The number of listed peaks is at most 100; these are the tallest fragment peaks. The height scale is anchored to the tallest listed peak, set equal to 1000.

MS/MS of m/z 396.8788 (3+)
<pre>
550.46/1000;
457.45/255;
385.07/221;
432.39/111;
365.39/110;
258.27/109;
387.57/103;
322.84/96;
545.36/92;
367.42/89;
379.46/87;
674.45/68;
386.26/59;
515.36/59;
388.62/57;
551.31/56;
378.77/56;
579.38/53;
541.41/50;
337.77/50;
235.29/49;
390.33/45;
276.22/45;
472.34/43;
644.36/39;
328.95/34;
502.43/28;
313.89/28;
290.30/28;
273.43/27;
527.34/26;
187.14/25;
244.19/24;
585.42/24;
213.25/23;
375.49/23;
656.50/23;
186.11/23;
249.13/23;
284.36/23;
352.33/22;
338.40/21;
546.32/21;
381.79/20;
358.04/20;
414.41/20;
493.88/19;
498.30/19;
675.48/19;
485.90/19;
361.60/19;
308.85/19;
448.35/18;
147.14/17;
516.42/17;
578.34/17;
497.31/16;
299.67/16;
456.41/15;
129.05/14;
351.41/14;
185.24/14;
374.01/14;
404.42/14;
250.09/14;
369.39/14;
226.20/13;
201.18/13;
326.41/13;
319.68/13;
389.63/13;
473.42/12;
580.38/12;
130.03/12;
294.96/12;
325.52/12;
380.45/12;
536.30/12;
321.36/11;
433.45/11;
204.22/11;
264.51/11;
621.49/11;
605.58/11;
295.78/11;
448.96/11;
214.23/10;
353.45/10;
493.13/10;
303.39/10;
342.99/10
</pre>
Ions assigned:
- b2, 186.11
- b5^2 or y3-H2O, 258.27
- y3, 276.22
- b6^2, 322.84
- y6^2, 337.77
- b10^3, 367.42
- b7^2, 379.46
- y4, 432.39
- y4 iso1, 433.45
- b8^2, 457.45
- y9^2, 502.43
- b5, 515.36
- b5 iso1, 516.42
- y5, 545.36
- y5 iso1, 546.32
- b10^2, 550.46
- b6, 644.36
- y6, 674.45
- y6 iso1, 675.48
Best hit: GKTVEEIRGEA (confidence 99%)
Elemental formula: C49H85N15O19 | Calculated monoisotopic mass: 1187.6146 Da | Bonds covered: 6 of 10 | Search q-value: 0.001 | Order not shown by the fragments: G1-K2, T3-E5, G9-E10

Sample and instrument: The study covers Bathymodiolus thermophilus and Bathymodiolus azoricus. Conditions of this sample: material: gill tissue. Peptides were generated by digestion with trypsin. MS2 resolution: low (0.5 m/z tolerance).